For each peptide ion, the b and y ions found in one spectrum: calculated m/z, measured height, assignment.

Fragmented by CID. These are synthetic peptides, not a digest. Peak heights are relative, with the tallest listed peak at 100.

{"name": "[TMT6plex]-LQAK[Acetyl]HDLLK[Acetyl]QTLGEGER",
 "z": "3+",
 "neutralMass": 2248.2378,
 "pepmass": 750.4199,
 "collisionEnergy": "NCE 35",
 "mzs": [343.254, 361.183, 425.261, 471.313, 482.774, 490.226, 530.275, 539.316, 542.350, 547.247, 586.817, 595.858, 660.331, 680.911, 700.873, 712.456, 761.379, 769.402, 795.464, 849.514, 852.006, 854.455, 880.517, 889.437, 945.038, 954.003, 964.541, 973.549, 1038.070, 1059.543, 1077.625, 1172.627, 1190.709, 1285.711, 1360.815, 1400.738],
 "intensities": [2, 11, 11, 4, 100, 5, 6, 49, 4, 32, 5, 26, 19, 46, 1, 24, 30, 6, 16, 8, 5, 3, 10, 40, 21, 2, 8, 3, 12, 36, 7, 17, 9, 8, 3, 5],
 "label": ["b1", "y3", "b5(2+)", "b2", "b6(2+)", "y4", "y9(2+)", "b7(2+)", "b3", "y5", "y10(2+)", "b8(2+)", "y6", "b9(2+)", "y12(2+)", "b4", "y7", "y13(2+)", "b11(2+)", "b5", "b12(2+)", "y14(2+)", "b13(2+)", "y8", "b14(2+)", "y16(2+)", "b6", "b15(2+)", "b16(2+)", "y9", "b7", "y10", "b8", "y11", "b9", "y12"]}

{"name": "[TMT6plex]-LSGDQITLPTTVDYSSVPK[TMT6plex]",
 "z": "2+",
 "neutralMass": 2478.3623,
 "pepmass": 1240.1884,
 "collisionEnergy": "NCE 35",
 "mzs": [376.276, 430.286, 473.328, 487.308, 572.397, 602.335, 659.429, 730.393, 746.461, 768.430, 818.953, 843.477, 909.524, 944.525, 1024.551, 1025.549, 1057.609, 1123.620, 1154.662, 1224.667, 1255.710, 1325.715, 1356.757, 1422.768, 1455.826, 1535.852, 1570.853, 1636.900, 1733.916, 1749.984, 1820.948, 1878.042, 1907.980],
 "intensities": [2, 3, 86, 3, 3, 44, 5, 22, 5, 1, 3, 23, 37, 35, 19, 3, 93, 3, 5, 3, 4, 2, 1, 100, 9, 14, 28, 18, 3, 3, 2, 7, 4],
 "label": ["y1", "b2", "y2", "b3", "y3", "b4", "y4", "b5", "y5", "y12(2+)", "y13(2+)", "b6", "y6", "b7", "y7", "y17(2+)", "b8", "y8", "b9", "y9", "b10", "y10", "b11", "y11", "b12", "y12", "b13", "y13", "b14", "y14", "b15", "y15", "b16"]}

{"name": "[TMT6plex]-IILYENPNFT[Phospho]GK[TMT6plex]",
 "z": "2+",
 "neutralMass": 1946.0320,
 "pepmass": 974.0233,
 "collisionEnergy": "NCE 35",
 "mzs": [343.254, 376.276, 433.297, 456.338, 486.741, 543.763, 569.422, 614.311, 689.816, 732.486, 746.358, 761.380, 802.900, 861.528, 875.423, 975.571, 1072.624, 1086.518, 1186.667, 1215.561, 1333.735, 1378.624, 1491.708, 1571.771, 1604.792],
 "intensities": [54, 99, 26, 21, 2, 2, 22, 5, 56, 20, 1, 3, 100, 34, 18, 11, 2, 6, 4, 2, 5, 6, 5, 2, 4],
 "label": ["b1", "y1", "y2", "b2", "y6(2+)", "y7(2+)", "b3", "y3", "y9(2+)", "b4", "y10(2+)", "y4", "y11(2+)", "b5", "y5", "b6", "b7", "y7", "b8", "y8", "b9", "y9", "y10", "b11", "y11"]}

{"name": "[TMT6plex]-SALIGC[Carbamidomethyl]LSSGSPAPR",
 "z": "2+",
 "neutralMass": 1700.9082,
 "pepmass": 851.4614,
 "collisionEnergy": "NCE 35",
 "mzs": [272.172, 317.202, 388.239, 440.262, 501.323, 516.251, 527.294, 584.315, 614.407, 671.347, 758.379, 831.460, 871.463, 944.544, 1031.576, 1088.515, 1118.608, 1175.629, 1201.599, 1262.661, 1314.683, 1385.721, 1430.751, 1527.804],
 "intensities": [2, 15, 37, 9, 64, 1, 3, 7, 43, 23, 19, 17, 13, 14, 23, 100, 5, 6, 45, 18, 19, 15, 10, 3],
 "label": ["y2", "b1", "b2", "y4", "b3", "y10(2+)", "y5", "y6", "b4", "y7", "y8", "b6", "y9", "b7", "b8", "y11", "b9", "b10", "y12", "b11", "y13", "y14", "b13", "b14"]}

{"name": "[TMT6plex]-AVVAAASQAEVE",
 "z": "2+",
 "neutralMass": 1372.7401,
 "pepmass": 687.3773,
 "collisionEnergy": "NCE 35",
 "mzs": [247.129, 400.276, 447.209, 570.381, 575.267, 641.418, 662.299, 712.456, 733.336, 799.488, 804.373, 875.411, 927.546, 998.583, 1127.626],
 "intensities": [27, 27, 18, 27, 18, 45, 45, 100, 18, 27, 9, 18, 55, 27, 64],
 "label": ["y2", "b2", "y4", "b4", "y5", "b5", "y6", "b6", "y7", "b7", "y8", "y9", "b8", "b9", "b10"]}

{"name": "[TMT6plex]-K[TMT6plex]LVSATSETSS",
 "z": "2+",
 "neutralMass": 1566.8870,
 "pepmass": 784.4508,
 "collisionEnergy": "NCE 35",
 "mzs": [294.130, 479.328, 529.852, 573.368, 587.428, 611.252, 637.890, 682.289, 688.414, 700.512, 731.930, 769.321, 799.581, 868.389, 886.613, 957.650, 1058.697, 1145.729, 1274.772, 1375.820],
 "intensities": [3, 11, 24, 22, 9, 1, 70, 2, 100, 11, 38, 4, 13, 1, 6, 8, 9, 4, 7, 1],
 "label": ["y3", "b5(2+)", "b6(2+)", "b7(2+)", "b1", "y6", "b8(2+)", "y7", "b9(2+)", "b2", "b10(2+)", "y8", "b3", "y9", "b4", "b5", "b6", "b7", "b8", "b9"]}

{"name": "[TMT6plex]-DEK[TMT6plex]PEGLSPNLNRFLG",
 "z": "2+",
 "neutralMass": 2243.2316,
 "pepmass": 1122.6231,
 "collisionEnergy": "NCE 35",
 "mzs": [345.197, 474.240, 565.819, 594.330, 606.336, 657.869, 658.852, 706.395, 707.378, 719.420, 763.417, 819.959, 831.498, 833.463, 876.980, 886.007, 928.550, 930.516, 950.528, 955.031, 1017.548, 1028.565, 1057.593, 1085.107, 1130.632, 1187.653, 1227.698, 1314.731, 1316.696, 1413.749, 1525.826, 1638.910, 1752.953, 1771.006, 1900.049],
 "intensities": [14, 7, 1, 1, 2, 1, 3, 2, 1, 6, 9, 3, 28, 7, 7, 41, 7, 24, 100, 22, 21, 9, 30, 52, 2, 35, 13, 10, 3, 41, 2, 3, 2, 5, 10],
 "label": ["b1", "b2", "y10(2+)", "y11(2+)", "y5", "b8(2+)", "y12(2+)", "b9(2+)", "y13(2+)", "y6", "b10(2+)", "b11(2+)", "b3", "y7", "b12(2+)", "y14(2+)", "b4", "y8", "y15(2+)", "b13(2+)", "y9", "b14(2+)", "b5", "b15(2+)", "y10", "y11", "b7", "b8", "y12", "y13", "b10", "b11", "b12", "y14", "y15"]}

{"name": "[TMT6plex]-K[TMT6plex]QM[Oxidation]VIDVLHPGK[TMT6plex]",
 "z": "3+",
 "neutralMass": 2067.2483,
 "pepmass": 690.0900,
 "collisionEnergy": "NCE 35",
 "mzs": [334.208, 376.276, 433.297, 440.284, 481.299, 530.350, 537.841, 587.428, 595.354, 644.889, 667.409, 677.392, 701.431, 715.487, 769.960, 780.493, 818.486, 846.997, 879.561, 994.588, 1189.702, 1401.854],
 "intensities": [6, 15, 10, 10, 2, 100, 4, 2, 33, 33, 12, 2, 46, 2, 62, 6, 2, 6, 6, 2, 4, 6],
 "label": ["y4(2+)", "y1", "y2", "y6(2+)", "b4(2+)", "y3", "b5(2+)", "b1", "b6(2+)", "b7(2+)", "y4", "y10(2+)", "b8(2+)", "b2", "b9(2+)", "y5", "b10(2+)", "b11(2+)", "y6", "y7", "b6", "b8"]}

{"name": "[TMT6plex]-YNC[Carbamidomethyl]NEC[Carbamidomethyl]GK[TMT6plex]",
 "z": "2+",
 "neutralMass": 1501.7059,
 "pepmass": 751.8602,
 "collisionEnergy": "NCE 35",
 "mzs": [376.276, 393.234, 418.710, 433.297, 498.726, 507.276, 555.747, 593.328, 667.307, 722.370, 781.350, 836.413, 910.393, 996.444, 1070.423, 1110.487, 1127.445],
 "intensities": [20, 36, 1, 32, 2, 31, 2, 90, 24, 34, 33, 41, 63, 44, 22, 100, 14],
 "label": ["y1", "b1", "y5(2+)", "y2", "y6(2+)", "b2", "y7(2+)", "y3", "b3", "y4", "b4", "y5", "b5", "y6", "b6", "y7", "b7"]}

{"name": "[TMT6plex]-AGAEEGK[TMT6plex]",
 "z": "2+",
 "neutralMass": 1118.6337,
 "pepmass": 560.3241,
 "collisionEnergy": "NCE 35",
 "mzs": [301.207, 346.195, 358.229, 376.276, 381.713, 429.266, 433.297, 562.340, 687.351, 691.382, 744.373, 762.419, 819.441],
 "intensities": [38, 2, 26, 48, 1, 52, 100, 2, 78, 36, 16, 84, 67],
 "label": ["b1", "y4(2+)", "b2", "y1", "y5(2+)", "b3", "y2", "y3", "b5", "y4", "b6", "y5", "y6"]}